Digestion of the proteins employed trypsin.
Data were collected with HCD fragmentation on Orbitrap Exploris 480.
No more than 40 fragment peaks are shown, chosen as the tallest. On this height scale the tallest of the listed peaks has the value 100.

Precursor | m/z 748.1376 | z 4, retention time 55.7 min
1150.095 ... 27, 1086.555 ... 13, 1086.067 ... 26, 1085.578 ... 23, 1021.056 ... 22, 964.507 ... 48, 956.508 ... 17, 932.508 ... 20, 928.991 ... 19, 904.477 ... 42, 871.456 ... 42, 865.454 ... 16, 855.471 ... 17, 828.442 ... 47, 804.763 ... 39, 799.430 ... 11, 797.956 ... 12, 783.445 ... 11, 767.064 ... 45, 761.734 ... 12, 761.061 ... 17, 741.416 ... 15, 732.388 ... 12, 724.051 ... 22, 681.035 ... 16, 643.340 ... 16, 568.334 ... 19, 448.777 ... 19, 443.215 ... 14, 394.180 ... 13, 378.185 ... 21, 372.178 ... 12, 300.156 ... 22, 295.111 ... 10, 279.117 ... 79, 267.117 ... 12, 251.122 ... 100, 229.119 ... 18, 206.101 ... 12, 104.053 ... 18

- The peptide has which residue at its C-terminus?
  The residue is lysine (K).

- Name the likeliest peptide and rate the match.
  1) MFVEALEEIAM[+15.9949]DIAKEAADLSKHAGRK 99%

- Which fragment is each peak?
  251.122 -> a2, 279.117 -> b2, 964.507 -> y18 2+, 828.442 -> y23 3+, 767.064 -> y21 3+, 904.477 -> y25 3+, 871.456 -> y24 3+, 804.763 -> y22 3+, 1150.095 -> y21 2+, 1085.578 -> y20 2+, 300.156 -> VEA internal, 724.051 -> y20 3+, 1021.056 -> y19 2+, 378.185 -> b3, 932.508 -> y18-CH4SO 2+, 568.334 -> y5, 448.777 -> y8 2+, 928.991 -> y17 2+, 229.119 -> VE internal, 104.053 -> Imm-M, 855.471 -> y16 2+, 681.035 -> y19 3+, 643.340 -> y18 3+, 741.416 -> y14 2+, 443.215 -> EALE internal, 797.956 -> y15 2+, 372.178 -> LEE internal

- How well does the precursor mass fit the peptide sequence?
  The m/z calculates to 748.1335, so the error is +5.5 ppm.

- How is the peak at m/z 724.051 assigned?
  m/z 724.051 is due to y20 3+, that is, the last 20 residues (EIAMDIAKEAADLSKHAGRK), charge 3+.

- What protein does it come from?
  Archaeal histone A (HMmA, Q6M085, Methanococcus maripaludis), residues 28 to 54.